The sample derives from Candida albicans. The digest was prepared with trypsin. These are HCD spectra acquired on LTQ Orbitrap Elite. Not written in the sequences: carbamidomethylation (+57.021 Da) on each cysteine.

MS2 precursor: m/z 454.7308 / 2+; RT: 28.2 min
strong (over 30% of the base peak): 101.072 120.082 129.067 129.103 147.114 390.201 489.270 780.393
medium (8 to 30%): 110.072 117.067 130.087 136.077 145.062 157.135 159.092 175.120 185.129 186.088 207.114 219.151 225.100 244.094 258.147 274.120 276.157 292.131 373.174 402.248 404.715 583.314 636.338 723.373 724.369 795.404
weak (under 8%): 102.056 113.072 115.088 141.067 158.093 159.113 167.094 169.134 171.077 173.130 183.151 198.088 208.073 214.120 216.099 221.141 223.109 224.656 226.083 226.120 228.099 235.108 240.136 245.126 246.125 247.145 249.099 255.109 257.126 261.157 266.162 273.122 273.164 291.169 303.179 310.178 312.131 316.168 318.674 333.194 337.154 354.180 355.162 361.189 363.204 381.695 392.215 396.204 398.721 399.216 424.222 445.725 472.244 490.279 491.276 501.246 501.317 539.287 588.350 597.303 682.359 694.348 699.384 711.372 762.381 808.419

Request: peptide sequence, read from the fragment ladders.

Charge 2+ and m/z 454.7308 put the neutral mass of the precursor at 907.447 Da.

y-ion ladder, read starting at the C-terminus, from H2O plus a proton (19.018):
y1 147.114: +128.096 = K
y2 276.157: +129.043 = E
y3 390.201: +114.044 = N
y4 489.270: +99.069 = V
y5 636.338: +147.068 = F
y6 723.373: +87.035 = S
y7 780.393: +57.020 = G
The last y ion falls 128.06 short of MH+, which corresponds to possibly Q, or A + G (order not shown)

b fragments, read from the N-terminus, starting with one proton (1.007):
b ion 129.067: +128.060 = possibly Q, or A + G (order not shown)
b ion 186.088: +57.021 = G
b ion 273.122: +87.034 = S

Putting the steps together: (128.060 Da)GSFVNEK. This is not a full sequence.

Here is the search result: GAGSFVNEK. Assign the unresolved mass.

GA accounts for the 128.060 gap (calc. 128.059).
The peptide's calculated mass is 907.440 Da.

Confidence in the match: high, 99%
Peak labels: 101.07 is a_2 | 129.07 is b_2 | 120.08 is F immonium | 390.20 is y_3 | 129.10 is y_1-H2O | 147.11 is y_1 | 489.27 is y_4 | 780.39 is y_7 | 130.09 is y_1-NH3 | 636.34 is y_5 | 274.12 is internal-GSF-H2O | 373.17 is y_3-NH3 | 258.15 is y_2-H2O | 186.09 is b_3 | 276.16 is y_2 | 207.11 is internal-SF-CO | 292.13 is internal-GSF | 145.06 is internal-GS | 723.37 is y_6 | 219.15 is internal-FV-CO | 117.07 is internal-GS-CO | 244.09 is internal-NE | 235.11 is internal-SF | 216.10 is internal-AGS | 762.38 is y_7-H2O | 102.06 is E immonium | 381.70 is y_7-H2O^2+ | 445.73 is precursor-H2O^2+ | 214.12 is internal-VN | 361.19 is internal-FVN | 226.08 is internal-NE-H2O | 247.15 is internal-FV | 255.11 is b_4-H2O | 318.67 is y_5^2+ | 472.24 is y_4-NH3 | 501.25 is b_6-H2O | 198.09 is internal-AGS-H2O | 245.13 is a_4 | 158.09 is a_3 | 273.12 is b_4